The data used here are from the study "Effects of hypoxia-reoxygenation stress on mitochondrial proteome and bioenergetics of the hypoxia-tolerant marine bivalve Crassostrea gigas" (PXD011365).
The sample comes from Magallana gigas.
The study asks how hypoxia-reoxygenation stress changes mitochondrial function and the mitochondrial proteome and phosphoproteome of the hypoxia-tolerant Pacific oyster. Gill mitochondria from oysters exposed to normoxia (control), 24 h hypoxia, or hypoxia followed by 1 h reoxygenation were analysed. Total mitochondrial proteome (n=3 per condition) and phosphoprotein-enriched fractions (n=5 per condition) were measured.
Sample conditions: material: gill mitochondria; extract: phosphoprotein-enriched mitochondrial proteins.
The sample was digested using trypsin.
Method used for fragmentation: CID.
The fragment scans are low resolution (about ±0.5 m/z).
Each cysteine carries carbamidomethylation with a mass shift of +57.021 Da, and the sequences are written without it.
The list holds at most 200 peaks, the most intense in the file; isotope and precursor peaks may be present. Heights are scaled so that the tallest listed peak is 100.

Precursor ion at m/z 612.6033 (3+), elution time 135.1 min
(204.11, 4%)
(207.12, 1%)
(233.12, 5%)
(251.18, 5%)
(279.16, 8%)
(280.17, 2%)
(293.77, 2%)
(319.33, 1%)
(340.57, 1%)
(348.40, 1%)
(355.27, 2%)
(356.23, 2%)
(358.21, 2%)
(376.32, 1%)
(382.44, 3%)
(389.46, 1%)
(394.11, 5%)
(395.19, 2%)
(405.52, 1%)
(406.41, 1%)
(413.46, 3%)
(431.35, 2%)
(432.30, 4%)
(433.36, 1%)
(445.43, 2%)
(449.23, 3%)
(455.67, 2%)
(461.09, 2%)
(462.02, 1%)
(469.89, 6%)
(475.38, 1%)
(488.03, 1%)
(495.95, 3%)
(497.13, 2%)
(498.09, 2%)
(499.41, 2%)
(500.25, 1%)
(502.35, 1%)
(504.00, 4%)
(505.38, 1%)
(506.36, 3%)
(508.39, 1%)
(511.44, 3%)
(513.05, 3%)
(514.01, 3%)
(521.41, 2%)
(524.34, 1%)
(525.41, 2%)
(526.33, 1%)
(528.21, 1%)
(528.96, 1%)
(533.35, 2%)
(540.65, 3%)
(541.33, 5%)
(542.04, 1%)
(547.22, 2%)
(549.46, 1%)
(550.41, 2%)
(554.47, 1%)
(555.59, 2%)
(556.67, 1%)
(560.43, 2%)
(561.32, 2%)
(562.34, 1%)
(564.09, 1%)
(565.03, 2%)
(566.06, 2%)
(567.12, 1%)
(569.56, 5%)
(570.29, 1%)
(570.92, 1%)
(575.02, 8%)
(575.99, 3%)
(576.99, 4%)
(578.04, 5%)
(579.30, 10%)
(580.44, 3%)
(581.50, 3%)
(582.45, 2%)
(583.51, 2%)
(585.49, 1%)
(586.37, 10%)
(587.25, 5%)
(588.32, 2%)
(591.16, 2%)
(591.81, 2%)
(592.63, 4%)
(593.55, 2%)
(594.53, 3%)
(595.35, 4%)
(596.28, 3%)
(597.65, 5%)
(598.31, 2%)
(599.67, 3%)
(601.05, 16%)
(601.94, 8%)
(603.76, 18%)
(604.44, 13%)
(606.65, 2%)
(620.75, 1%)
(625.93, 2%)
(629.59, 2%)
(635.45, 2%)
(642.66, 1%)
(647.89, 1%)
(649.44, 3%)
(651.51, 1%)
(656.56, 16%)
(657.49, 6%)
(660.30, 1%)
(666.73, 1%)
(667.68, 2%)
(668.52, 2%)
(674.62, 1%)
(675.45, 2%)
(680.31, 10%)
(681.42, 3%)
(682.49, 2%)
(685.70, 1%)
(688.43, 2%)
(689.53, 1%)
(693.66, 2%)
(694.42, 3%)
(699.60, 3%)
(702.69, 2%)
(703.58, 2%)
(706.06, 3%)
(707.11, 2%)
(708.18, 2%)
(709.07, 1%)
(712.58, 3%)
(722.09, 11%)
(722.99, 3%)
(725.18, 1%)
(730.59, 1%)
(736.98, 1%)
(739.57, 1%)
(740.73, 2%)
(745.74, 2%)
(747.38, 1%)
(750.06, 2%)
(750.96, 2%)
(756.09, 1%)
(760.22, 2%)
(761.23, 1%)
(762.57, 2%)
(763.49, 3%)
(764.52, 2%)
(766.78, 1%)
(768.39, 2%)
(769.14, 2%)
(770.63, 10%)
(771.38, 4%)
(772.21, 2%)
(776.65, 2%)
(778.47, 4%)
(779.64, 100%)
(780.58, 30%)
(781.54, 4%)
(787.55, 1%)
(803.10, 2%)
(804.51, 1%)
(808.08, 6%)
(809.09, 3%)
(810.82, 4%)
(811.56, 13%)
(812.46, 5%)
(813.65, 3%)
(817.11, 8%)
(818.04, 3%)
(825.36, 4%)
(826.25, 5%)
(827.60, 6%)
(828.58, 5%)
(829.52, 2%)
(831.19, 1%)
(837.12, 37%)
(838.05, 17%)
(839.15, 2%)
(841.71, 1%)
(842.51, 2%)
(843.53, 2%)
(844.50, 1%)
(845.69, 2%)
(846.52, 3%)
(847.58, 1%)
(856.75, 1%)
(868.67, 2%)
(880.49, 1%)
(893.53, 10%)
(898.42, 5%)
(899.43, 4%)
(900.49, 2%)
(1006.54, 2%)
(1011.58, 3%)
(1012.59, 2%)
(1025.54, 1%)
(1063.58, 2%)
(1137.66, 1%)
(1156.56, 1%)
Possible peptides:
- YDDMYHLSMTFIDGK | 99%
Modifications: none
Chemical formula: C82H118N18O26S2
Theoretical neutral mass: 1834.7906 Da
Share of listed intensity explained: 35%
Bond coverage: 12 of 14
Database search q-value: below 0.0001
Order not fixed by the main ion series: I12-D13, G14-K15
Marked peaks: 204.11: y2, 279.16: b2, 394.11: b3, 395.19: b3 13C, 432.30: y4, 433.36: y4 13C, 575.02: y10++, 579.30: y5, 580.44: y5 13C, 656.56: y11++, 680.31: y6, 681.42: y6 13C, 722.09: y12++, 770.63: y13-H2O++, 779.64: y13++, 811.56: y7, 812.46: y7 13C, 825.36: b6, 837.12: y14++, 898.42: y8, 899.43: y8 13C, 1011.58: y9, 1012.59: y9 13C